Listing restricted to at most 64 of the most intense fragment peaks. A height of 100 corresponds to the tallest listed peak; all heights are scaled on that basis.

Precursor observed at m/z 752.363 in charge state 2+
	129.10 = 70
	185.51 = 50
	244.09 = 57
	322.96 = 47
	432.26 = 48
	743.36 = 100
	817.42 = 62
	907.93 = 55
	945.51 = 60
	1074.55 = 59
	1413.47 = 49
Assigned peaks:
b2: 244.09
y3: 432.26
parent-H2O^2+: 743.36
y7: 817.42
y8: 945.51
y9: 1074.55
Possible sequences:
1. ENWEKAQADKER	90%
Mods: none
Formula: C63H98N20O23
Theoretical neutral mass: 1502.7114 Da
Bonds covered: 5 of 11
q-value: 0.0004
Protein: Large ribosomal subunit protein mL64 (GADD45GIP1, Q8TAE8)
Neutral mass: 1502.711 Da
Residues the ladder does not order: E1-N2, A6-D9, K10-R12

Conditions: Species in the dataset: Homo sapiens and Mus musculus. Cleaved with trypsin. Instrument of acquisition: Q Exactive.